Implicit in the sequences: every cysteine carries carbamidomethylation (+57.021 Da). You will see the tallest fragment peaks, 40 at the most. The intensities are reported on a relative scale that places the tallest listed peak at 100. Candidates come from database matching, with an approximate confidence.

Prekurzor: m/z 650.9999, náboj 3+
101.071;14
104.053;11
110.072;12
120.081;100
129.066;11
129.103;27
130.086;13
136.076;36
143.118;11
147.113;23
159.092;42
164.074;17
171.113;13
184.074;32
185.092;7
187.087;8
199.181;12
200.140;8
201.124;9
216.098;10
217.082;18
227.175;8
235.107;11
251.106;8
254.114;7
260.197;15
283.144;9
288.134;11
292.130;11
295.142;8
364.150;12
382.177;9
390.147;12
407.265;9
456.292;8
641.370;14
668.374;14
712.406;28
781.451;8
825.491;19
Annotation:
- 147.113: y(1) +K
- 260.197: y(2) +L
- 407.265: y(3) +F
- 641.370: y(5) +SF
- 712.406: y(6) +A
- 825.491: y(7) +I
- 217.082: b(2) +TD
- 364.150: b(3) +F
- 129.103: y(1)-H2O
- 130.086: y(1)-NH3
- 185.092: int(PS)
- 235.107: int(SF)
- 292.130: int(YQ)
- 295.142: int(FF)
- 382.177: int(SFF)
- 101.071: Q immonium
- 120.081: F immonium
- 136.076: Y immonium
Rank 1: TDFYQTPSSVIASFFLK
ID confidence: firm
PTMs: none
Chemical formula: C93H135N19O27
Precursor error: +0.2 ppm
Share of listed intensity explained: 57%
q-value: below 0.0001
From protein: Diploid state maintenance protein chpA (NCU03087, V5IRK3)
Measured neutral mass: 1949.978 Da
Residues the ladder does not order: T1-D2, Y4-V10, S13-F14

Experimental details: Sample organism: Neurospora crassa. Recorded for this sample: strain: FGSC 2489; genotype: wild type; medium: Vogel's salts, pre-grown on 2% sucrose; treatment: D-galacturonic acid + L-rhamnose; dose: 1 mM each; time: 2 minute. Proteolysis: trypsin. Tandem mass spectra were obtained on Q Exactive.